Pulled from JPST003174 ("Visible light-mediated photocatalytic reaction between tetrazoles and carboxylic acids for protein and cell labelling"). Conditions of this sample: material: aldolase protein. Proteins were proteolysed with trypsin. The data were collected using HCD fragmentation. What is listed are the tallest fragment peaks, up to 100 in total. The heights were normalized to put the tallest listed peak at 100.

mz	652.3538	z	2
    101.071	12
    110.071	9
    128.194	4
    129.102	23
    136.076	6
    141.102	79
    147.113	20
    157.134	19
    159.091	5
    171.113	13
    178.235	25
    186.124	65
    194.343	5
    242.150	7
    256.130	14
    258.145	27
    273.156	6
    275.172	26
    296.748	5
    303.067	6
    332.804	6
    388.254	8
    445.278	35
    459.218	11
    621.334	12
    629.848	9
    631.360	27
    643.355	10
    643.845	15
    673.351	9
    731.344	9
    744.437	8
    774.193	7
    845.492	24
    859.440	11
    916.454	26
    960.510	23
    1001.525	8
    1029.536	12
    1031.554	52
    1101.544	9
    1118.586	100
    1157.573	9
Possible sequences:
  (+57.02)-KSADTLWGIQK (confidence 50%)
  K(+57.02)SADTLWGIQK (confidence 35%)
Observed mass: 1302.693 Da
Ions assigned, taking the likeliest candidate: {"101.071": "Imm-Q", "129.102": "y1-H2O", "147.113": "y1", "159.091": "Imm-W", "171.113": "internal GI", "186.124": "b1", "242.150": "internal IQ", "256.130": "b2-NH3", "258.145": "y2-NH3", "273.156": "b2", "275.172": "y2", "388.254": "y3", "445.278": "y4", "459.218": "b4", "631.360": "y5", "643.355": "parent-H2O(2+)", "643.845": "parent-NH3(2+)", "673.351": "b6", "744.437": "y6", "845.492": "y7", "859.440": "b7", "916.454": "b8", "960.510": "y8", "1029.536": "b9", "1031.554": "y9", "1101.544": "y10-NH3", "1118.586": "y10"}